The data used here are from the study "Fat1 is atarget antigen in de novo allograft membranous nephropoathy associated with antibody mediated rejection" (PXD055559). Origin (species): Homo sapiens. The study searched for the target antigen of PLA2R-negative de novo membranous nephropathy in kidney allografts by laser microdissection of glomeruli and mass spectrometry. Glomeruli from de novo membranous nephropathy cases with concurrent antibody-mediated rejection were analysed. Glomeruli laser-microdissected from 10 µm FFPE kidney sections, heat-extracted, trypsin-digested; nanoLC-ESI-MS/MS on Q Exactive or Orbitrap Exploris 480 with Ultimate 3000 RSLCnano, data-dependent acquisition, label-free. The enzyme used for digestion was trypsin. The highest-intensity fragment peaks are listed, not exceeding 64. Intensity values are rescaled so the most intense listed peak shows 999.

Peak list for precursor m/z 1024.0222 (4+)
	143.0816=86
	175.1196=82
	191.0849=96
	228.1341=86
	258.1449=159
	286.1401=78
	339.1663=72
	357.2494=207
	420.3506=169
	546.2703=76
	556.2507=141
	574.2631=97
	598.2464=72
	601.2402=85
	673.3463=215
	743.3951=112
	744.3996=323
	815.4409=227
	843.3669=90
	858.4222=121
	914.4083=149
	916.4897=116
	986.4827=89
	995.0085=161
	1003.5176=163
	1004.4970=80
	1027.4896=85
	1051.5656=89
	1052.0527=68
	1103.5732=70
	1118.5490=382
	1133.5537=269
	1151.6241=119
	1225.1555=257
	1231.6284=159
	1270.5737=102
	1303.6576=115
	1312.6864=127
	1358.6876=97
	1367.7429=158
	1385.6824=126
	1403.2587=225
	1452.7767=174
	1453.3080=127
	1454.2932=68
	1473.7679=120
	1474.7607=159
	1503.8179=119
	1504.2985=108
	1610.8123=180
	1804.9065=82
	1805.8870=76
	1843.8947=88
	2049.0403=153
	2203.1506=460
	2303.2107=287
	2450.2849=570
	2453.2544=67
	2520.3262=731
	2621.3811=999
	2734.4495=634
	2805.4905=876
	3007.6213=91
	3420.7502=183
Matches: {"SMQGGLVGNDETVALTAFVTIALH(+57.02)HGLAVFQDEGAEPLK": 0.75, "SMQGGLVGNDETVALTAFVTIALHH(+57.02)GLAVFQDEGAEPLK": 0.15}
Positional isomers that this scan does not fully resolve.
Neutral mass: 4092.060 Da
Assigned peaks for the leading candidate:
191.08,a2
228.13,int GGL
357.25,y3
546.27,a6
556.25,b6-H2O
574.26,b6
673.35,b7
743.40,y7
858.42,y8
986.48,y9
995.01,y18^2
1051.57,y19^2
1133.55,y10
1151.62,y21^2
1225.16,y22^2
1270.57,b13-H2O
1303.66,y12
1367.74,y25^2
1403.26,y26^2
1452.78,y27^2
1473.77,y14
1474.76,y14 M+1
1610.81,y15
1804.91,y16
2203.15,y20
2520.33,y23
2621.38,y24
2734.45,y25
2805.49,y26
3420.75,y32